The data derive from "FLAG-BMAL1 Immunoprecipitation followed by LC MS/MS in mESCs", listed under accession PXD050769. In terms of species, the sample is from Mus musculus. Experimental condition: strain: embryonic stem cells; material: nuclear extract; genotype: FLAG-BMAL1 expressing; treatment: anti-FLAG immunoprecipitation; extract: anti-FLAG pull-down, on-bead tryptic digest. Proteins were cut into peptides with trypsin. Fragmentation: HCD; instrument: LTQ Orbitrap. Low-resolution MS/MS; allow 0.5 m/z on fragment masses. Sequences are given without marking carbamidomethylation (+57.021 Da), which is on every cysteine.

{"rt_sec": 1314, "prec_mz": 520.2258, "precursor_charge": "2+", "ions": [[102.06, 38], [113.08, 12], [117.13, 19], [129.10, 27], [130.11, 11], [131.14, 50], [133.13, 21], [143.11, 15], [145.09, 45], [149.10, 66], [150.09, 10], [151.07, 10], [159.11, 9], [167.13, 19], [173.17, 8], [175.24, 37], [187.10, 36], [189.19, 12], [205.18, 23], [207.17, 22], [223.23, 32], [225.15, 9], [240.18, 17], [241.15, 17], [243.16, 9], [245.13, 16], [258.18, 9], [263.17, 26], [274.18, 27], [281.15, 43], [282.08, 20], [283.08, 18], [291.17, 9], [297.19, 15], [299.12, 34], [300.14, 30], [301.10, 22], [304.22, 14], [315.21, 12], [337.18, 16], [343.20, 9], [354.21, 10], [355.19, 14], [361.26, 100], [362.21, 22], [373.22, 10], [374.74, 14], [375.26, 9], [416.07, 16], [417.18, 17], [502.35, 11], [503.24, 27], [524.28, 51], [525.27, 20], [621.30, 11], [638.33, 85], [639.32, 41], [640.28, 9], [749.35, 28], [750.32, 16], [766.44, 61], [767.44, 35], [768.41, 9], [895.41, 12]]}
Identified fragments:
* 175.24 = y1 +R
* 304.22 = y2 +E
* 361.26 = y3 +G
* 524.28 = y4 +Y
* 638.33 = y5 +N
* 766.44 = y6 +Q
* 895.41 = y7 +E
* 145.09 = b2 +SG
* 274.18 = b3 +E
* 343.20 = y3-H2O
* 621.30 = y5-NH3
* 749.35 = y6-NH3
* 117.13 = a2
* 362.21 = y3+i
* 525.27 = y4+i
* 639.32 = y5+i
* 750.32 = y6-NH3+i
* 767.44 = y6+i
Top hit: SGEQNYGER (secure)
Mods: none; Elemental formula: C41H62N14O18; Monoisotopic mass: 1038.4367 Da; Error: +0.4 ppm; Share of listed intensity explained: 41%; Bond coverage: 7 of 8; Protein match: Transformer-2 protein homolog beta (Tra2b, P62996); Organism: Mus musculus; Precursor neutral mass: 1038.437 Da